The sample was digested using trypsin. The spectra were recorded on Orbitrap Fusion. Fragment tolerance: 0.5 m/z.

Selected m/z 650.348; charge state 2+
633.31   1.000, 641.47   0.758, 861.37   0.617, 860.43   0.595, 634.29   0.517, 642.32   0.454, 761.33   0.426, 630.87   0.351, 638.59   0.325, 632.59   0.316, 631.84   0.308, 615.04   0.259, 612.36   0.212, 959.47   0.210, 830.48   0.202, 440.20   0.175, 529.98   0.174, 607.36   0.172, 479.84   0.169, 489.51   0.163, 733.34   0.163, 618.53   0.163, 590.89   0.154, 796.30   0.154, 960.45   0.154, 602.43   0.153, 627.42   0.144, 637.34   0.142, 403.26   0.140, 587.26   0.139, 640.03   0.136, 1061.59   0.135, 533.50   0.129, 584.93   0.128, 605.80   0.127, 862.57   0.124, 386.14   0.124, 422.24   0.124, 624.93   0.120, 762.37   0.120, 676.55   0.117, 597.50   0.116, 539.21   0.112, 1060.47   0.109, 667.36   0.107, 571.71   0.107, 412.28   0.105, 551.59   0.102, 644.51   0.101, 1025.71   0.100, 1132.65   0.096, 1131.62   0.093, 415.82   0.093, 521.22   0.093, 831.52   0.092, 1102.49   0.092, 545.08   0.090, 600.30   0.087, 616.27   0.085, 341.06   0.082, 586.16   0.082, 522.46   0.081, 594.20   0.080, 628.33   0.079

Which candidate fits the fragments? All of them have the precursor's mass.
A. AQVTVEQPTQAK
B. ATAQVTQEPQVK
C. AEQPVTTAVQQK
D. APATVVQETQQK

It is D, APATVVQETQQK. Matched fragment ions of the b and y series: 2 for A, 2 for B, 3 for C and 15 for D.

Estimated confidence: very high
Peaks accounted for: y3 403.26; y5 633.31; y6 761.33; y7 860.43; y8 959.47; y9 1060.47; y10 1131.62; b4 341.06; b5 440.20; b6 539.21; b7 667.36; b8 796.30; y3-NH3 386.14; b5-H2O 422.24; b6-H2O 521.22; a5 412.28; precursor-H2O++ 641.47; y5 M+1 634.29; y6 M+1 762.37; y8 M+1 960.45